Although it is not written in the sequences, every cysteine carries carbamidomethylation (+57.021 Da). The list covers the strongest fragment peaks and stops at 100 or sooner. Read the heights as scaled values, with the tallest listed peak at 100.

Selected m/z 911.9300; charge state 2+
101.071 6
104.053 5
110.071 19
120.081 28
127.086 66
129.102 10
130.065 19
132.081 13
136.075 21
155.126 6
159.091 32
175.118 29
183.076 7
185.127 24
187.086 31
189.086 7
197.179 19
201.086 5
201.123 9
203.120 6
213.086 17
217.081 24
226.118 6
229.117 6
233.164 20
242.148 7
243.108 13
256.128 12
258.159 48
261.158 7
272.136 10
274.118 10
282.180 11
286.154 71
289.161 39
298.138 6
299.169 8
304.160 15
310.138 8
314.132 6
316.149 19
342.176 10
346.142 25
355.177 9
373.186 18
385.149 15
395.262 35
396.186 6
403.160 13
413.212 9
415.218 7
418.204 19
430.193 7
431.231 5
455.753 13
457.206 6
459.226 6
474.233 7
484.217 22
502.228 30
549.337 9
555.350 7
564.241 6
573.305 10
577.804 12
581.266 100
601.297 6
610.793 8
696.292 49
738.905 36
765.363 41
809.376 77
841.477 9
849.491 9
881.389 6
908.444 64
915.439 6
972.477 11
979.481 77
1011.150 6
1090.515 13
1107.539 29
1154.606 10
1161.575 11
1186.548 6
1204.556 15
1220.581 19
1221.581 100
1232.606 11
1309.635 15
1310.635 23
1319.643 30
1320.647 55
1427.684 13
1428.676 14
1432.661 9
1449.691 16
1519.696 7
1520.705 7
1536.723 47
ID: VWSEVNQAVLDYENR via the M+1 peak (probable, 90%)
Molecular formula: C80H120N22O27
Intensity explained: 61%
Backbone bonds with an ion: 13 of 14
Protein: Glucose-induced degradation protein 8 homolog (GID8, Q9NWU2)
Residues: 172-186
Species: Homo sapiens
Observed mass: 1821.845 Da (M+1 peak)
Ions assigned: 175.12 y1 | 289.16 y2 | 418.20 y3 | 581.27 y4 | 696.29 y5 | 809.38 y6 | 908.44 y7 | 979.48 y8 | 1107.54 y9 | 1221.58 y10 | 1320.65 y11 | 1449.69 y12 | 1536.72 y13 | 286.15 b2 | 373.19 b3 | 502.23 b4 | 601.30 b5 | 272.14 y2-NH3 | 564.24 y4-NH3 | 1090.52 y9-NH3 | 1204.56 y10-NH3 | 1432.66 y12-NH3 | 1519.70 y13-NH3 | 355.18 b3-H2O | 484.22 b4-H2O | 258.16 a2 | 474.23 a4 | 573.31 a5 | 189.09 int. SE-CO | 201.12 int. EV-CO | 217.08 int. SE | 229.12 int. EV | 243.11 int. NQ | 274.12 int. WS | 298.14 int. SEV-H2O | 299.17 int. QAV | 316.15 int. SEV | 342.18 int. VNQ | 385.15 int. WSE-H2O | 403.16 int. WSE | 413.21 int. VNQA | 430.19 int. SEVN | 101.07 Imm-Q | 136.08 Imm-Y | 159.09 Imm-W | 1520.71 y13-NH3 13C

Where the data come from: Sample origin: Homo sapiens. Experimental condition: strain: HEK293; material: cells; extract: total proteome; method: SILAC labelling; fraction: 11. Cleaved with trypsin. The spectra were recorded with HCD fragmentation.